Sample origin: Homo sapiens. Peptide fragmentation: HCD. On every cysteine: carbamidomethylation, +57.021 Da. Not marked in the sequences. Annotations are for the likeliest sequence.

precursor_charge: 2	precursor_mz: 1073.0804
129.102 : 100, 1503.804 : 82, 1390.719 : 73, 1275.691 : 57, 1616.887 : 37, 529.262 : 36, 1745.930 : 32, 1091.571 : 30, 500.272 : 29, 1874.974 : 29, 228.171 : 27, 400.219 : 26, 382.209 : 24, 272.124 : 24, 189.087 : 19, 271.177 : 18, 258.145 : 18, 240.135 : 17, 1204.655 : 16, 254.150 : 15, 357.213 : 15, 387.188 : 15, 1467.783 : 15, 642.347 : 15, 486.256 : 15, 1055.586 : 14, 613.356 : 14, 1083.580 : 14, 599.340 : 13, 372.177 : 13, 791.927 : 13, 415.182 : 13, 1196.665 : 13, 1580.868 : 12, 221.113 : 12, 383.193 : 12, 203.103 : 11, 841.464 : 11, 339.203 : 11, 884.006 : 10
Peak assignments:
ion	m/z
internal-ST	189.087
y2-18	203.103
y2	221.113
internal-KE-18	240.135
b2-17	254.150
internal-KE	258.145
b2	271.177
internal-EEI	372.177
b3-18	382.209
b3-17	383.193
internal-KEE	387.188
b3	400.219
internal-KEEI	500.272
b4	529.262
b5	642.347
y10	1091.571
y11	1204.655
y12	1275.691
y13	1390.719
b12	1467.783
y14	1503.804
b13	1580.868
y15	1616.887
y16	1745.930
y17	1874.974
Peptide: (carb)-VKEEIIDAIRQELSGISTT (secure)
Modified residues: carbamylation on the N-terminus
Bonds covered: 11 of 18
Protein: Ena/VASP-like protein (EVL, Q9UI08)
Location: 398-416
Organism: Homo sapiens